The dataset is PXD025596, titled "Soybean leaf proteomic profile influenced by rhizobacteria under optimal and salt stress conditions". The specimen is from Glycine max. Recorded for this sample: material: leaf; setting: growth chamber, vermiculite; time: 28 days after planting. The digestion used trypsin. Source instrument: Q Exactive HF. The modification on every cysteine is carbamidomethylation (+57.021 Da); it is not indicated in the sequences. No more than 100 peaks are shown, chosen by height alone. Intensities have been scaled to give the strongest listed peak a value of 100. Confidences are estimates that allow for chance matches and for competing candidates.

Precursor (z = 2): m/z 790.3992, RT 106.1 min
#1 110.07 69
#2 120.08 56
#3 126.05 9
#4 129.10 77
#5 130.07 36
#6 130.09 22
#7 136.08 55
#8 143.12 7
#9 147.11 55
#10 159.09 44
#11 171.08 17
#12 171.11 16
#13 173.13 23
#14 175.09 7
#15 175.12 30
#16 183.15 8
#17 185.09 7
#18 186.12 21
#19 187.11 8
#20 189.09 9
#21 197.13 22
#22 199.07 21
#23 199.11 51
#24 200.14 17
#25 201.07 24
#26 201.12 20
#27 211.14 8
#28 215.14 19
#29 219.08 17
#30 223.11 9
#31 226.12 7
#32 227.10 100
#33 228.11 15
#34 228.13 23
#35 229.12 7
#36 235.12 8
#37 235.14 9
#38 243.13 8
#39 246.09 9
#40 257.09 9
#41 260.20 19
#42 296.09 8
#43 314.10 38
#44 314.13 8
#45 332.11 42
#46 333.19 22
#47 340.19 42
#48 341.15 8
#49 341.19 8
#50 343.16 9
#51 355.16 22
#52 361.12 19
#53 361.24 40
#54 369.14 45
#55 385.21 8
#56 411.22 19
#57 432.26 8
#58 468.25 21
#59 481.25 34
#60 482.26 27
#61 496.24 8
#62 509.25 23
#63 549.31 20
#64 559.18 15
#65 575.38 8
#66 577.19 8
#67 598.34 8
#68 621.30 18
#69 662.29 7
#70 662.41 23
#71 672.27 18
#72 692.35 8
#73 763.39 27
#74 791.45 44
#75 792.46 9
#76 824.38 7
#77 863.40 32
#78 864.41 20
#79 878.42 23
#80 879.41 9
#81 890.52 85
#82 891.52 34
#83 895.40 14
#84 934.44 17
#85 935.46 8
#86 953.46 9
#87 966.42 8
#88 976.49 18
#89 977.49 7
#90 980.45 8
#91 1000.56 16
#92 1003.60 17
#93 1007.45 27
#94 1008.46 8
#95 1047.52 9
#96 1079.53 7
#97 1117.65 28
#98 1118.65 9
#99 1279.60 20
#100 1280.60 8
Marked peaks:
m/z 147.11: y(1) +K
m/z 260.20: y(2) +L
m/z 361.24: y(3) +T
m/z 575.38: y(5) +TI
m/z 662.41: y(6) +S
m/z 890.52: y(8) +VE
m/z 1003.60: y(9) +I
m/z 1117.65: y(10) +N
m/z 332.11: b(3) +ESD
m/z 577.19: b(5) +MN
m/z 129.10: y(1)-H2O
m/z 130.09: y(1)-NH3
m/z 199.07: b(2)-H2O
m/z 314.10: b(3)-H2O
m/z 559.18: b(5)-H2O
m/z 672.27: b(6)-H2O
m/z 189.09: a(2)
m/z 361.12: internal DMN
m/z 891.52: y(8) isotope
m/z 1118.65: y(10) isotope
Possible peptides:
  ESDMNIVESTITLK | 0.99
Calculated mass: 1578.7811 Da | Precursor mass error: +1.7 ppm | Intensity explained: 28% | Bond coverage: 9 of 13 | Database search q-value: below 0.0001 | From protein: Enoyl reductase (ER) domain-containing protein (LOC100809668, C6TIQ5) | Location: 21-34 | Precursor neutral mass: 1578.784 Da | Order taken from the database: E1-D3, V7-E8, T10-I11